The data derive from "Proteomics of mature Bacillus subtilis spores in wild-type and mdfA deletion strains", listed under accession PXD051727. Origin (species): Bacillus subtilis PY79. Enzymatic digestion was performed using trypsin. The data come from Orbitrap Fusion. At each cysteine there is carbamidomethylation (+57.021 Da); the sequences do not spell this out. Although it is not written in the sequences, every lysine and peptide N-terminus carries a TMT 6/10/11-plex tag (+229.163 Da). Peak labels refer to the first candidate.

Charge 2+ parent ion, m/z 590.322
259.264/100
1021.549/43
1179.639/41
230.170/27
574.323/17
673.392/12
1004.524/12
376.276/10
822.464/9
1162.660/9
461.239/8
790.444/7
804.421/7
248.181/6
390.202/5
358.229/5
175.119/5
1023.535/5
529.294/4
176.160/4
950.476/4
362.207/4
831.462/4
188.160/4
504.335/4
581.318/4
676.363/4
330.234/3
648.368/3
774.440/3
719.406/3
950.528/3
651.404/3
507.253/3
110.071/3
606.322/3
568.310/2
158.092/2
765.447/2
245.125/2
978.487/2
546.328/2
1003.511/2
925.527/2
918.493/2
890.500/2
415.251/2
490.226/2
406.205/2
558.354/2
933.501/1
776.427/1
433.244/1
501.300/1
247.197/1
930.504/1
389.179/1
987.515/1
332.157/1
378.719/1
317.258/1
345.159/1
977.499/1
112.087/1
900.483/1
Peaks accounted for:
- 175.119: y1
- 406.205: y4
- 507.253: y5
- 606.322: y6
- 719.406: y7
- 790.444: y8
- 390.202: b1
- 461.239: b2
- 574.323: b3
- 673.392: b4
- 774.440: b5
- 831.462: b6
- 918.493: b7
- 158.092: y1-NH3
- 245.125: y2-NH3
- 332.157: y3-NH3
- 389.179: y4-NH3
- 490.226: y5-NH3
- 900.483: b7-H2O
- 987.515: b8-H2O
- 362.207: a1
- 433.244: a2
- 546.328: a3
- 890.500: a7
- 581.318: parent-H2O 2+
- 1179.639: parent
- 112.087: imm R-NH3
- 230.170: whole tag
Matches:
  CALVTGSSR, secure
PTMs: only the fixed ones
Chemical formula: C45[13C]4H87N14[15N]O16S
Theoretical neutral mass: 1178.6280 Da
Matched intensity: 38%
Backbone bonds with an ion: 8 of 8
Source protein: Enoyl-[acyl-carrier-protein] reductase [NADPH] FabL (fabL, P71079)
Residues: 6-14
Neutral mass: 1178.629 Da